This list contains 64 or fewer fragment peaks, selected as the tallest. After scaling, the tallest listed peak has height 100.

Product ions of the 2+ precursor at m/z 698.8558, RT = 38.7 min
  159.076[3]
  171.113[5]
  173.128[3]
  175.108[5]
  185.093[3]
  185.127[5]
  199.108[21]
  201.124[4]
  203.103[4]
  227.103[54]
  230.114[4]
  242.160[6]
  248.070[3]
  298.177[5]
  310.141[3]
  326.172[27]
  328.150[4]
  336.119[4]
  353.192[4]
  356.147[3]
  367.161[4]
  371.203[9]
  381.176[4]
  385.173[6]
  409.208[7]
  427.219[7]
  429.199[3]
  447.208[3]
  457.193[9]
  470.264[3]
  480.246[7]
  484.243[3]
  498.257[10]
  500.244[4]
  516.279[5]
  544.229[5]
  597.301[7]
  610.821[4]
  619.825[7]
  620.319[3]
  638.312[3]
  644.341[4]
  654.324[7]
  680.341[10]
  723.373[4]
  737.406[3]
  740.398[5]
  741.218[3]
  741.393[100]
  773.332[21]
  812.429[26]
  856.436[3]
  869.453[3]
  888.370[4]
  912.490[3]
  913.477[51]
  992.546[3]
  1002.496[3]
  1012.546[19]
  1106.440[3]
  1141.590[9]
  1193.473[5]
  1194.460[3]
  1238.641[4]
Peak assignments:
mz,ion
185.13,y1
516.28,y4
644.34,y6
741.39,y7
371.20,y7++
812.43,y8
913.48,y9
1012.55,y10
1141.59,y11
1238.64,y12
619.83,y12++
159.08,b2
385.17,b4
484.24,b5
610.82,y12-H2O++
367.16,b4-H2O
638.31,b7-H2O
173.13,internal VT-CO
199.11,internal PE-CO
201.12,internal VT
227.10,internal PE
326.17,internal PEV
427.22,internal PEVT
498.26,internal PEVTA
Top hit: SAPEVTAPGAPAYR[Label:13C(6)15N(4)] (99%)
Elemental formula: C55[13C]6H95N13[15N]4O20; Theoretical neutral mass: 1395.7022 Da; Precursor error: -3.7 ppm; Matched intensity: 67%; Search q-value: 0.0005; Protein match: Unconventional myosin-Va (MYO5A, Q9Y4I1); Protein positions: 1233-1246; Protein's organism: Homo sapiens; Observed mass: 1395.697 Da

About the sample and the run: Sample source (organism): Homo sapiens. Recorded for this sample: strain: HAP1; material: cells; dose: 5 µM; time: 4 hours; extract: diGly (ubiquitin remnant) peptide enrichment. The peptides come from proteins digested with trypsin. How were the spectra acquired? On Q Exactive Plus, using HCD.